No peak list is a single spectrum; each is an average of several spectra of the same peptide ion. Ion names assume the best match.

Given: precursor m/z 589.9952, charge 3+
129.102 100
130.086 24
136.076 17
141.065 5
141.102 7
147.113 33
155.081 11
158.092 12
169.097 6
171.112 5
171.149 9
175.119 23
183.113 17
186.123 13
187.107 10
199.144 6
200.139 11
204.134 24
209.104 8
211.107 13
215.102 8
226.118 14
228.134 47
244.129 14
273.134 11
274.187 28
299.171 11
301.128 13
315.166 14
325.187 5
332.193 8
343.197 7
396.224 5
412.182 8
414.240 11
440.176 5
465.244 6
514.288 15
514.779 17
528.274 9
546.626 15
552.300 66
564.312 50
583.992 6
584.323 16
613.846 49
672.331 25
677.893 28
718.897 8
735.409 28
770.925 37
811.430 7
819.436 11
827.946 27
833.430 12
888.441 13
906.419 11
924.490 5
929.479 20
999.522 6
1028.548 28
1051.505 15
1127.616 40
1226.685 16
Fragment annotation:
147.113	y1
204.134	y2
332.193	y3
672.331	y7
929.479	y9
465.244	y9^2+
1028.548	y10
514.779	y10^2+
1127.616	y11
564.312	y11^2+
1226.685	y12
613.846	y12^2+
677.893	y13^2+
735.409	y14^2+
770.925	y15^2+
514.288	y15^3+
827.946	y16^2+
552.300	y16^3+
228.134	b2
299.171	b3
718.897	b14^2+
811.430	b16^2+
129.102	y1-H2O
130.086	y1-NH3
186.123	y2-H2O
187.107	y2-NH3
315.166	y3-NH3
819.436	y16-NH3^2+
211.107	b2-NH3
200.139	a2
583.992	parent-H2O^3+
584.323	parent-NH3^3+
155.081	internal PG
171.149	internal VV-CO
199.144	internal VV
244.129	internal DK
343.197	internal DKV
414.240	internal ADKV
Peptide matches:
1) INADKVVVTRPGGEQGK (0.99)
Elemental formula: C75H130N24O25 | Matched intensity: 75% | Cleavages seen: 12 of 16 | Source protein: Lipopolysaccharide export system protein LptA (lptA, P0ADV1) | Taxon: Escherichia coli | Residues the ladder does not order: T9-R10, P11-E14

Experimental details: Taxon: Escherichia coli. How were the ions fragmented? By HCD.